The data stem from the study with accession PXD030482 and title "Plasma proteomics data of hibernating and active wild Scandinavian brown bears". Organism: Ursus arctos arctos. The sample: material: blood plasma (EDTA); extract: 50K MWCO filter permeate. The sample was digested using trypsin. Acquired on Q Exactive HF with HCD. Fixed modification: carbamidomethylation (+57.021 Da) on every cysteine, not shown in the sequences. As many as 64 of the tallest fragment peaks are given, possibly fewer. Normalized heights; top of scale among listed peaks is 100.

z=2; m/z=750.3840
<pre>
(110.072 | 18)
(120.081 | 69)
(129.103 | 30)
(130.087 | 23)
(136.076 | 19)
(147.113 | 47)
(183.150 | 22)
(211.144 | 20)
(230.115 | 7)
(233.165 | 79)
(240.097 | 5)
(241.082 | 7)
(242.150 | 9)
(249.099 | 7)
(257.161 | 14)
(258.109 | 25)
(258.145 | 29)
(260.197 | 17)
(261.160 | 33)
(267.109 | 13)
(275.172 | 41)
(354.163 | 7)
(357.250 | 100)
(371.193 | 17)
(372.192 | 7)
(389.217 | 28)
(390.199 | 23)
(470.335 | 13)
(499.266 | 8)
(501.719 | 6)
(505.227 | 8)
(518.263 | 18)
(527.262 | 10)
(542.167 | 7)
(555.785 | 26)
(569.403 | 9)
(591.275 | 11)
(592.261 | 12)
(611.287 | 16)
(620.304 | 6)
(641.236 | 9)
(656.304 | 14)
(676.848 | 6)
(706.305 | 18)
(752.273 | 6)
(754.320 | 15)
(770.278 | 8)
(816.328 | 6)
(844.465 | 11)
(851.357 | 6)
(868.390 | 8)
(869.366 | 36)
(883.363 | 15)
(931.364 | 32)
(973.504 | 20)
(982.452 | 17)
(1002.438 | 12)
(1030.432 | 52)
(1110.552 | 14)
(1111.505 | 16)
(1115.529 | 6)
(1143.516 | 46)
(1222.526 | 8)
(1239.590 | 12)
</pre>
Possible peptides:
* FLEHECDVLPLK (confidence 99%)
Mods: only the fixed ones
Molecular formula: C68H106N16O20S
Explained intensity: 62%
Peak assignments: {"y1": 147.113, "y2": 260.197, "y3": 357.250, "y4": 470.335, "y5": 569.403, "y7": 844.465, "y8": 973.504, "y9++": 555.785, "y10++": 620.304, "y11++": 676.848, "b2": 261.160, "b3": 390.199, "b4": 527.262, "b5": 656.304, "b6": 816.328, "b7": 931.364, "b8": 1030.432, "b9": 1143.516, "y1-H2O": 129.103, "y1-NH3": 130.087, "b3-H2O": 372.192, "a2": 233.165, "a4": 499.266, "a8": 1002.438, "int(LP-CO)": 183.150, "int(LP)": 211.144, "int(EH-H2O)": 249.099, "int(EH)": 267.109, "int(HECD)": 542.167, "imm(H)": 110.072, "imm(F)": 120.081}